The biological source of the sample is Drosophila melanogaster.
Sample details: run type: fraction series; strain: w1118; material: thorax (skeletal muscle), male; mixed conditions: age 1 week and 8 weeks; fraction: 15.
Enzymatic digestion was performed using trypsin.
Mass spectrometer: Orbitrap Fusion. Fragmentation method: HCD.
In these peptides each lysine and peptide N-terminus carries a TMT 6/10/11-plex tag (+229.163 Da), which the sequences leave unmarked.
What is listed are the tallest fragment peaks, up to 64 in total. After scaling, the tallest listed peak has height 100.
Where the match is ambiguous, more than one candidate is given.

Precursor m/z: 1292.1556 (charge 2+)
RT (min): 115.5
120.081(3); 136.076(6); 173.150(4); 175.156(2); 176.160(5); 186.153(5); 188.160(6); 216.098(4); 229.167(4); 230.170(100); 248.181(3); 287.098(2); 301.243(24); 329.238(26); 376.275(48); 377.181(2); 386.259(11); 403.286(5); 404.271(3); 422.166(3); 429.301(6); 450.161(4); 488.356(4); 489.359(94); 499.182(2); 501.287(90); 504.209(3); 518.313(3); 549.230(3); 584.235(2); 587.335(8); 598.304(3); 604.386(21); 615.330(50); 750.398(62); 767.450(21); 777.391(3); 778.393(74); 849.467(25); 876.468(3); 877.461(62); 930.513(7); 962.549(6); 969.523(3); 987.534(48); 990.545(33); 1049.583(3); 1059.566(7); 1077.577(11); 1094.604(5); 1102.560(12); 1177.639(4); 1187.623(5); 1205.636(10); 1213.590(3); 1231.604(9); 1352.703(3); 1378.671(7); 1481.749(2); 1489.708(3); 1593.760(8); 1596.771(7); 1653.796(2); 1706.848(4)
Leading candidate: VGDNYVLSQFEDGYYDLK
Est. probability: 99%
Elemental formula: C113[13C]8H177N23[15N]2O37 | Error: +0.8 ppm | Cleavages seen: 17 of 17 | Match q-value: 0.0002 | Protein match: alpha-glucosidase (CD98hc, A0A0B4KGE4) | Position in protein: 302-319 | Taxon: Drosophila melanogaster | Precursor neutral mass: 2582.297 Da | Order not shown by the fragments: none
Annotation:
m/z 120.081: Imm-F
m/z 136.076: Imm-Y
m/z 216.098: internal SQ
m/z 230.170: cleaved tag
m/z 287.098: internal GDN
m/z 301.243: a1
m/z 329.238: b1
m/z 376.275: y1
m/z 377.181: internal NYV
m/z 386.259: b2
m/z 450.161: internal GDNY
m/z 489.359: y2
m/z 499.182: internal DGYY
m/z 501.287: b3
m/z 587.335: a4
m/z 598.304: b4-NH3
m/z 604.386: y3
m/z 615.330: b4
m/z 750.398: a5
m/z 767.450: y4
m/z 778.393: b5
m/z 849.467: a6
m/z 877.461: b6
m/z 930.513: y5
m/z 962.549: a7
m/z 969.523: y6-H2O
m/z 987.534: y6
m/z 990.545: b7
m/z 1049.583: a8
m/z 1059.566: b8-H2O
m/z 1077.577: b8
m/z 1102.560: y7
m/z 1177.639: a9
m/z 1187.623: b9-H2O
m/z 1205.636: b9
m/z 1213.590: y8-H2O
m/z 1231.604: y8
m/z 1352.703: b10
m/z 1378.671: y9
m/z 1481.749: b11
m/z 1489.708: y10-NH3
m/z 1593.760: y11
m/z 1596.771: b12
m/z 1653.796: b13
m/z 1706.848: y12